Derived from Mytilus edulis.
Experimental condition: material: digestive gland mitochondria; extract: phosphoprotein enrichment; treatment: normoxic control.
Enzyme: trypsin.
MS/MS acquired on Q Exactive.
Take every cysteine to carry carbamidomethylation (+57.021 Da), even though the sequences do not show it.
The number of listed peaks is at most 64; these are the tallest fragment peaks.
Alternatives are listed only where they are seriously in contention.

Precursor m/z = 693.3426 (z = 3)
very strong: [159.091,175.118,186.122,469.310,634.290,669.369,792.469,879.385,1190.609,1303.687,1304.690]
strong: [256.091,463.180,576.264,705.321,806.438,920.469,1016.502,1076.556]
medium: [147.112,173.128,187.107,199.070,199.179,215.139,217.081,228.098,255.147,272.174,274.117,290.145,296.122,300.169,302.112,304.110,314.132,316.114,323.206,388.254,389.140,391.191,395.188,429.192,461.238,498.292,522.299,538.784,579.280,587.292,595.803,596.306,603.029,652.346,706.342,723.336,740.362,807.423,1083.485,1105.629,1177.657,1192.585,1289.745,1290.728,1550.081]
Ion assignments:
mz,ion
175.118,y1
522.299,y4
669.369,y5
920.469,y7
1076.556,y9
538.784,y9(2+)
1190.609,y10
595.803,y10(2+)
1303.687,y11
652.346,y11(2+)
705.321,b13(2+)
587.292,y10-NH3(2+)
256.091,b3-H2O
304.110,internal SES
159.091,Imm-W
596.306,y10(2+) isotope
1304.690,y11 isotope
Assignment: GSESDWIINGVNHFSIFR - probable, 90%
Molecular formula: C94H136N26O28 | Calculated mass: 2077.0017 Da | Mass error: +2.0 ppm | Share of listed intensity explained: 41% | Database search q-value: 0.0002 | Observed mass: 2077.006 Da | Order not fixed by the main ion series: G1-I7, G10-V11, N12-H13, S15-F17